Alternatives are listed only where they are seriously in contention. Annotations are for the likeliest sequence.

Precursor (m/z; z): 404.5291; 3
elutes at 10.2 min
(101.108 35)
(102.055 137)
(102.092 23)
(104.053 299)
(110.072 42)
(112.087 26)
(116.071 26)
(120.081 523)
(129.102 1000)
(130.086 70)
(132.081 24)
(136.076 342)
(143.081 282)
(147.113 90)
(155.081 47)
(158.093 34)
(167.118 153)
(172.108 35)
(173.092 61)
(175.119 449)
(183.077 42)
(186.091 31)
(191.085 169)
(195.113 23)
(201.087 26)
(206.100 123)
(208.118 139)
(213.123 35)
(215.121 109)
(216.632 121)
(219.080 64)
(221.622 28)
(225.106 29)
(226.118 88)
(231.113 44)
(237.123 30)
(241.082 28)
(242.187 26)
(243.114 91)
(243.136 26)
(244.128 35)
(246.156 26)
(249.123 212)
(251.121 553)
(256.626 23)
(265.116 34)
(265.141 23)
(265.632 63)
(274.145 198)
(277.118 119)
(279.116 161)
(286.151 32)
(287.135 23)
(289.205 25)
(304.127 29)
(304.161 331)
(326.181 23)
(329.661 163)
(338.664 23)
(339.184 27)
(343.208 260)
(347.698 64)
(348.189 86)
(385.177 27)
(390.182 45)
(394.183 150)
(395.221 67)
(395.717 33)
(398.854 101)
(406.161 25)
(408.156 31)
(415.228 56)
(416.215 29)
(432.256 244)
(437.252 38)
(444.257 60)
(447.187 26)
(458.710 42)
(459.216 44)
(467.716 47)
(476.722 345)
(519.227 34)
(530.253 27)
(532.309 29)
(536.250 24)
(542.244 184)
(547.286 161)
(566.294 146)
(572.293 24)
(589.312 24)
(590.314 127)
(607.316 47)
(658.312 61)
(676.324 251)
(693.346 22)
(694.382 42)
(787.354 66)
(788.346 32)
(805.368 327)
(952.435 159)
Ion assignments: 175.119 (y1), 304.161 (y2), 432.256 (y3), 216.632 (y3(2+)), 547.286 (y4), 274.145 (y4(2+)), 676.324 (y5), 338.664 (y5(2+)), 805.368 (y6), 952.435 (y7), 476.722 (y7(2+)), 542.244 (y8(2+)), 536.250 (b4), 158.093 (y1-NH3), 286.151 (y2-H2O), 287.135 (y2-NH3), 415.228 (y3-NH3), 208.118 (y3-NH3(2+)), 530.253 (y4-NH3), 265.141 (y4-H2O(2+)), 265.632 (y4-NH3(2+)), 658.312 (y5-H2O), 329.661 (y5-H2O(2+)), 787.354 (y6-H2O), 788.346 (y6-NH3), 394.183 (y6-H2O(2+)), 467.716 (y7-H2O(2+)), 243.114 (b2-NH3), 390.182 (b3-NH3), 101.108 (a1), 398.854 (precursor-NH3(3+)), 244.128 (internal-DK), 249.123 (internal-FE-CO), 251.121 (internal-MF-CO), 277.118 (internal-FE), 279.116 (internal-MF), 406.161 (internal-FEE), 408.156 (internal-MFE), 102.055 (immonium E), 104.053 (immonium M), 112.087 (immonium R-NH3), 120.081 (immonium F)
Candidate: KMFEEDKER (prob. 99%)
Calculated monoisotopic mass: 1210.5652 Da; Intensity explained: 57%; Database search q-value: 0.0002; Taxon: Salmo salar; Residues the ladder does not order: none

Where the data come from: Taxonomy: Salmo salar. The sample: material: blood serum. The proteins were cleaved with trypsin. MS2 spectra: HCD, acquired on Q Exactive.